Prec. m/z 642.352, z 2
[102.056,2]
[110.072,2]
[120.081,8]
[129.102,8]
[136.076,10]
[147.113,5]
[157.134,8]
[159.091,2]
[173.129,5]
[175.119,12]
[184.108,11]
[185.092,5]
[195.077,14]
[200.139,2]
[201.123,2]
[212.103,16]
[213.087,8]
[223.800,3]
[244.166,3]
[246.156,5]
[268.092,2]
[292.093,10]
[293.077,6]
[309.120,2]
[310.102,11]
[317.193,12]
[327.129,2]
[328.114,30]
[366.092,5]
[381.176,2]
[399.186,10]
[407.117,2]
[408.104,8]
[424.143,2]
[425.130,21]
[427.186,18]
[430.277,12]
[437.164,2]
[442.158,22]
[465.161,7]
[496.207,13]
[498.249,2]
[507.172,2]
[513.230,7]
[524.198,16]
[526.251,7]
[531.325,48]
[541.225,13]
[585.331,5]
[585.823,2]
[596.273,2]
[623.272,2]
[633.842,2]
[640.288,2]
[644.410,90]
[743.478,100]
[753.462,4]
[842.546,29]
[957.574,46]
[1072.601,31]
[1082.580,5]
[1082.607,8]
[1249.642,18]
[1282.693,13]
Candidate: NPDDVVITLAAR [99%]
Theoretical neutral mass: 1282.6881 Da | Matched intensity: 77% | Bond coverage: 11 of 11 | Observed mass: 1282.689 Da
Annotation: 175.119 [y1], 246.156 [y2], 317.193 [y3], 430.277 [y4], 531.325 [y5], 644.410 [y6], 743.478 [y7], 842.546 [y8], 957.574 [y9], 1072.601 [y10], 585.331 [y11²⁺], 212.103 [b2], 327.129 [b3], 442.158 [b4], 541.225 [b5], 640.288 [b6], 195.077 [b2-NH3], 309.120 [b3-H2O], 310.102 [b3-NH3], 424.143 [b4-H2O], 425.130 [b4-NH3], 524.198 [b5-NH3], 623.272 [b6-NH3], 184.108 [a2], 513.230 [a5], 633.842 [precursor-NH3²⁺], 185.092 [internal PD-CO], 213.087 [internal PD], 328.114 [internal PDD], 427.186 [internal PDDV], 526.251 [internal PDDVV]

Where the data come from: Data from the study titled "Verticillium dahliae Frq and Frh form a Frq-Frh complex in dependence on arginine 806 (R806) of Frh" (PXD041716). This sample is of Verticillium dahliae JR2 origin. Conditions of this sample: strain: JR2; material: mycelium; medium: simulated xylem medium; time: 2 days; extract: GFP pull-down eluate. The protein sample was treated with trypsin for digestion. Spectra from Q Exactive HF. Fragments with a clear isotope pattern were recalculated as singly charged ions.